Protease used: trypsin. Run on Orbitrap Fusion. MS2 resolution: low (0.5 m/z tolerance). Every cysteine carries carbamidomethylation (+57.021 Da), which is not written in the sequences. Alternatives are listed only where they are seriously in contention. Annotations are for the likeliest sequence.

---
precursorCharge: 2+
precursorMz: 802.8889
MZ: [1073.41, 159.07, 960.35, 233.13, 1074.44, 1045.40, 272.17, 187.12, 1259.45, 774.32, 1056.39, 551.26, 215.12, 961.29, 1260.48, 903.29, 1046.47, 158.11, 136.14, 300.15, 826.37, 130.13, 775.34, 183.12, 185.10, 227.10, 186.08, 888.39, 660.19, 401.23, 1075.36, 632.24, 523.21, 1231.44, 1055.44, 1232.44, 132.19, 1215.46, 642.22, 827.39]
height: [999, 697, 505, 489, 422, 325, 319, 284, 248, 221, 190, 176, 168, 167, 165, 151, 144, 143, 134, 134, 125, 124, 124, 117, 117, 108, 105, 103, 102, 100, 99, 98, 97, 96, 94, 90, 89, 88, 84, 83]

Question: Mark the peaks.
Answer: [(132.19, "y1+ +I"), (233.13, "y2+ +T"), (186.08, "b2+ +AN"), (523.21, "b5+ +YSS"), (660.19, "b6+ +H"), (774.32, "b7+ +N"), (903.29, "b8+ +E"), (960.35, "b9+ +G"), (1073.41, "b10+ +I"), (1259.45, "b11+ +W"), (215.12, "y2-H2O+"), (642.22, "b6-H2O+"), (1055.44, "b10-H2O+"), (1056.39, "b10-NH3+"), (158.11, "a2+"), (632.24, "a6+"), (1045.40, "a10+"), (136.14, "imm Y"), (159.07, "imm W"), (775.34, "b7+ M+1"), (961.29, "b9+ M+1"), (1074.44, "b10+ M+1"), (1260.48, "b11+ M+1")]

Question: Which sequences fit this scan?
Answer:
* ANYSSHNEGIWITI	very strong